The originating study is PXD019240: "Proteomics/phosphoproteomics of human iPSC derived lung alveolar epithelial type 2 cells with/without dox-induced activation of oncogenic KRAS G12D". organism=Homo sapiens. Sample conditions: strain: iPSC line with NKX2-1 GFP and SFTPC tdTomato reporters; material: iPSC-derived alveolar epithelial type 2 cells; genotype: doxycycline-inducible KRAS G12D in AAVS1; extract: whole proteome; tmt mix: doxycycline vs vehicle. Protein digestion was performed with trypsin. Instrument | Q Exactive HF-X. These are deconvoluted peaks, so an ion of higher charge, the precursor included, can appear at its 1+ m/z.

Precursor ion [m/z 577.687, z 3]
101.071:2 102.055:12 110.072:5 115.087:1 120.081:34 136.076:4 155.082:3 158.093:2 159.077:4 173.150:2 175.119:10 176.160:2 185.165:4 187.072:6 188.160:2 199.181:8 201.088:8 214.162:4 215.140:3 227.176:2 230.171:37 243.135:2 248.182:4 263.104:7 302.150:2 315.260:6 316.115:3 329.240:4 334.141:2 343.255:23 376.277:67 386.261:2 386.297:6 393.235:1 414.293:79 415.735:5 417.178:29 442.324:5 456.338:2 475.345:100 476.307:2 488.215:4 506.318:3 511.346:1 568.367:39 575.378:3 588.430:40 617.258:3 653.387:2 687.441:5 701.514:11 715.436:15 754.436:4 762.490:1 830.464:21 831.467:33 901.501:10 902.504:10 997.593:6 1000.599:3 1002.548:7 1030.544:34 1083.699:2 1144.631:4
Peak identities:
y1: 376.277
y2: 475.345
y3: 588.430
y4: 701.514
b1: 343.255
b2: 414.293
b3: 511.346
b4: 568.367
b5: 715.436
b6: 830.464
b7: 901.501
b8: 1030.544
a1: 315.260
a2: 386.297
a5: 687.441
a8: 1002.548
PG internal: 155.082
DA-CO internal: 159.077
DA internal: 187.072
LI-CO internal: 199.181
AE internal: 201.088
EL-CO internal: 215.140
LI internal: 227.176
EL internal: 243.135
FD internal: 263.104
PGF internal: 302.150
DAE internal: 316.115
FDA internal: 334.141
PGFD internal: 417.178
PGFDA internal: 488.215
PGFDAE internal: 617.258
Imm-E: 102.055
Imm-F: 120.081
intact tag: 230.171
b7 M+1: 902.504
Match: [+229.1629]-LAPGFDAELIVK[+229.1629]
Probability: 99%
Modified residues: a TMT 6/10/11-plex tag on the N-terminus and a TMT 6/10/11-plex tag on K12; Chemical formula: C76[13C]8H137N15[15N]2O21; Theoretical neutral mass: 1730.0384 Da; Share of listed intensity explained: 84%; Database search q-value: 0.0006; Observed mass: 1730.039 Da; Stretches of unproven order: none